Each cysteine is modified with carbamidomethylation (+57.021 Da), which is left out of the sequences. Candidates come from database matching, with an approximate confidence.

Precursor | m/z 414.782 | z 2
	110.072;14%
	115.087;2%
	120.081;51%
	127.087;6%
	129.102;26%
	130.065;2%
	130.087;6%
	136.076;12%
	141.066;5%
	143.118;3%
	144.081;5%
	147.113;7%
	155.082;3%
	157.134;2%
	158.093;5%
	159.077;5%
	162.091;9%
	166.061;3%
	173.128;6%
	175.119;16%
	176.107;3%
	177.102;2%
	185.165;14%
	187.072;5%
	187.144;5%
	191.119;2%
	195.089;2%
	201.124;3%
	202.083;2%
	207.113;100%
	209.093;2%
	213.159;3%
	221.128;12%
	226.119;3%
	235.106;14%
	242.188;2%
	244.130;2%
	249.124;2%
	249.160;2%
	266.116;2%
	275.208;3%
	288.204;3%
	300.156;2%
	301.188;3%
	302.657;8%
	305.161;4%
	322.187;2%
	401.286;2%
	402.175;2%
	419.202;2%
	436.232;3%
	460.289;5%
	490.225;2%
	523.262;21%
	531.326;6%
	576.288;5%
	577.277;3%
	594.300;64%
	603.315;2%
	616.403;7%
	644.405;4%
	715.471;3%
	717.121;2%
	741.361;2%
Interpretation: LVDLLKK
Match confidence: high
Other candidates: none in contention
PTMs: none
Elemental formula: C39H73N9O10
Explained intensity: 13%
Bonds covered: 4 of 6
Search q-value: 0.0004
Precursor neutral mass: 827.549 Da
Order not fixed by the main ion series: D3-L5
Peak assignments: 147.113 = y1, 275.208 = y2, 616.403 = y5, 715.471 = y6, 213.159 = b2, 129.102 = y1-18, 130.087 = y1-17, 185.165 = a2

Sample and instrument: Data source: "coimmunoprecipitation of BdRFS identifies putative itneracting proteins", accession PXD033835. Sample organism: Brachypodium distachyon. Sample details: material: leaf; health: healthy; extract: co-immunoprecipitation eluate, in-gel trypsin digest. enzyme=trypsin. Fragmentation by HCD; spectra measured on Q Exactive HF.